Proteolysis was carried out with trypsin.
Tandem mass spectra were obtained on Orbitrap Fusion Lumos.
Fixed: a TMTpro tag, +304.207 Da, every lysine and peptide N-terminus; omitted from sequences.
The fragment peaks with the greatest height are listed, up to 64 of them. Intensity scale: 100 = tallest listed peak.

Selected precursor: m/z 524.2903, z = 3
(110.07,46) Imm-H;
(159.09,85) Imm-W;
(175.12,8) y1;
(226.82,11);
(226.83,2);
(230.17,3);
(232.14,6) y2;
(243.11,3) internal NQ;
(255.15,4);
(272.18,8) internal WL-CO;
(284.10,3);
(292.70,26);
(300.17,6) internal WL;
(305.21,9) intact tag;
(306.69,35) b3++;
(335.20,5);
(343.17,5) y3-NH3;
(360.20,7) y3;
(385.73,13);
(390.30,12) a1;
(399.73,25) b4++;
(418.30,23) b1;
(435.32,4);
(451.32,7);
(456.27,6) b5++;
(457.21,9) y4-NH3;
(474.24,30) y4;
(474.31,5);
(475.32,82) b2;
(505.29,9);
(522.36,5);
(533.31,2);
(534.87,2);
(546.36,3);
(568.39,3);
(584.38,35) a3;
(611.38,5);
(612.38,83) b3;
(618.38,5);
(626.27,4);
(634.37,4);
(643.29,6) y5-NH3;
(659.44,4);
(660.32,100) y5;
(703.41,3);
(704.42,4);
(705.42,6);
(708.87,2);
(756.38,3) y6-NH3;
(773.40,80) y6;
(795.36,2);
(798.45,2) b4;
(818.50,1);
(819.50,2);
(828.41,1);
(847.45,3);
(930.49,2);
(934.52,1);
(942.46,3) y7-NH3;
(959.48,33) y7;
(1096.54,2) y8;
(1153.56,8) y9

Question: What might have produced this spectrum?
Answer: IGHWLWNQGR
Posterior probability: 99%

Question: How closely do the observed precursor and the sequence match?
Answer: The computed m/z is 524.2902; the error is therefore +0.1 ppm.

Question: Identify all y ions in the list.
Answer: y1, y2, y3, y4, y5, y6, y7, y8 and y9.